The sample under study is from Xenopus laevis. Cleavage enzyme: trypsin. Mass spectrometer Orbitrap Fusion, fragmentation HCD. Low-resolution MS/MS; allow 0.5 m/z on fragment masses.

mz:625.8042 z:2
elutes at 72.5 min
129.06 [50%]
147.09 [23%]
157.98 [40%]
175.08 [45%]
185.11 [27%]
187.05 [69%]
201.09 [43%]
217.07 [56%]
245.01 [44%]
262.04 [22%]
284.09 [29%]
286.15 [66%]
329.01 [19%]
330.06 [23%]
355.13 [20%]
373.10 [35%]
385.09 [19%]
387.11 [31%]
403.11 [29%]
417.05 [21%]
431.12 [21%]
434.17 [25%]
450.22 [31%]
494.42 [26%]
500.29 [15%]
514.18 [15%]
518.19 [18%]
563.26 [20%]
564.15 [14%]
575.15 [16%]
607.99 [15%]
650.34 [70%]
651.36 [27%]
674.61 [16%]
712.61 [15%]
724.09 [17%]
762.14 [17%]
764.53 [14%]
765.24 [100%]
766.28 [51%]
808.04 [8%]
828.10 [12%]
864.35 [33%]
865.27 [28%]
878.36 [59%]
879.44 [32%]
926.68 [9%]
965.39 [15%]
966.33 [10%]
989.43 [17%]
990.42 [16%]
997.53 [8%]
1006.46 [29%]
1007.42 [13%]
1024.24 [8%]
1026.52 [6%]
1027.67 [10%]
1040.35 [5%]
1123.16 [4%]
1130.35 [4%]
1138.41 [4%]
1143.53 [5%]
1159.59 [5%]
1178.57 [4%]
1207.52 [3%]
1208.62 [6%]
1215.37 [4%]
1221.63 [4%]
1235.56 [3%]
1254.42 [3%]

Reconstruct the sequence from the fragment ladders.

From precursor m/z 625.8042 and charge 2+, the neutral mass comes to 1249.594 Da.

Starting from water plus a proton (19.018), the y series reads from the C-terminus:
y1 175.08: +156.06 = R
y3 450.22: +275.14 = a gap that fits F + K/Q, or K/Q + M(+15.99) (order open)
y4 563.26: +113.04 = L/I
y5 650.34: +87.08 = S
y6 765.24: +114.90 = D
y7 878.36: +113.12 = L/I
y8 1006.46: +128.10 = K/Q
Final y -> MH+: 244.14 = a gap that fits D + E, or F + P, or L/I + M, or M(+15.99) + P (order open)

b series, reading in from the N-terminus, initial value a proton (1.007):
b2 245.01: +244.00 = a gap that fits D + E, or F + P, or L/I + M, or M(+15.99) + P (order open)
b3 373.10: +128.09 = K/Q

What the steps support is (244.00 Da)(K/Q)LDSL(275.14 Da)R; they leave the rest open. Each L may be isoleucine.

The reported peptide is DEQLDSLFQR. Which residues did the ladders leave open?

244.00 Da is DE, whose residues add up to 244.070.
275.14 Da is FQ, whose residues add up to 275.127.
Peptide mass: 1249.594 Da (calculated).

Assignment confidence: firm, 99%
Fragment annotation:
ion	m/z
y1	175.08
a2	217.07
b2	245.01
y2-NH3	286.15
b3-H2O	355.13
b3	373.10
y3	450.22
y4	563.26
y5	650.34
y5 M+1	651.36
y6	765.24
y6 M+1	766.28
y7	878.36
y7 M+1	879.44
y8-NH3	989.43
y8	1006.46
y8 M+1	1007.42